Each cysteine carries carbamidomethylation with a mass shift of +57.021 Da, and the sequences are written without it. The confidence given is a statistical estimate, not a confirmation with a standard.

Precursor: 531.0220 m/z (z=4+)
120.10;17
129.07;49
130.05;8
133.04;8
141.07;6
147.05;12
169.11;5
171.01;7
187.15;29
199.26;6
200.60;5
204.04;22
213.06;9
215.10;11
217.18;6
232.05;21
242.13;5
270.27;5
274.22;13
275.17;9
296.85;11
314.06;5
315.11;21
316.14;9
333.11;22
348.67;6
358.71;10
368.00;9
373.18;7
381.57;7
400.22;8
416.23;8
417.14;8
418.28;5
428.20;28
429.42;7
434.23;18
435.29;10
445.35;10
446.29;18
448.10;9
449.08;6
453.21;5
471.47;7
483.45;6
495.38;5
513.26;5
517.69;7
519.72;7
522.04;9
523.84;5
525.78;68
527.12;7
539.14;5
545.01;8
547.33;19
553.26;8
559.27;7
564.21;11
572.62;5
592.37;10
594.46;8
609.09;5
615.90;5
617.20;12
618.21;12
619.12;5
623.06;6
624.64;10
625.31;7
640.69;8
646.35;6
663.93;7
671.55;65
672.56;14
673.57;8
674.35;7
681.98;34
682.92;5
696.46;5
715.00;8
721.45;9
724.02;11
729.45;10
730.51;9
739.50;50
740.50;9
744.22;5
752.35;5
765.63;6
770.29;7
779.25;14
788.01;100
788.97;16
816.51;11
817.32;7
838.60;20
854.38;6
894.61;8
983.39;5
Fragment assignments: Imm-F at 120.10; y1-H2O at 129.07; a1 at 133.04; y1 at 147.05; a2 at 204.04; b2 at 232.05; y5²⁺ at 296.85; b3-H2O at 315.11; b3 at 333.11; b4-H2O or y4-NH3 at 428.20; y4 at 445.35; b4 at 446.29; y13³⁺ at 525.78; b5 at 547.33; y9²⁺ at 553.26; y5 at 592.37; y10²⁺ at 617.20; y11²⁺ at 681.98; y6 at 721.45; y12²⁺ at 739.50; y13²⁺ at 788.01; y14²⁺ at 838.60
Matches: {"CATITPDEQRVEEFGLKK": "99%"}
PTMs: only the fixed ones
Molecular formula: C91H149N25O31S
Theoretical neutral mass: 2120.0572 Da
Error: +0.8 ppm
Explained intensity: 46%
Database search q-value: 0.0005

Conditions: Species in the dataset: Rhizobium sp. Leaf68 and Sphingomonas sp. Leaf257. Digestion enzyme: trypsin. Setup: Orbitrap Fusion, HCD. Fragment m/z values are accurate only to about 0.5.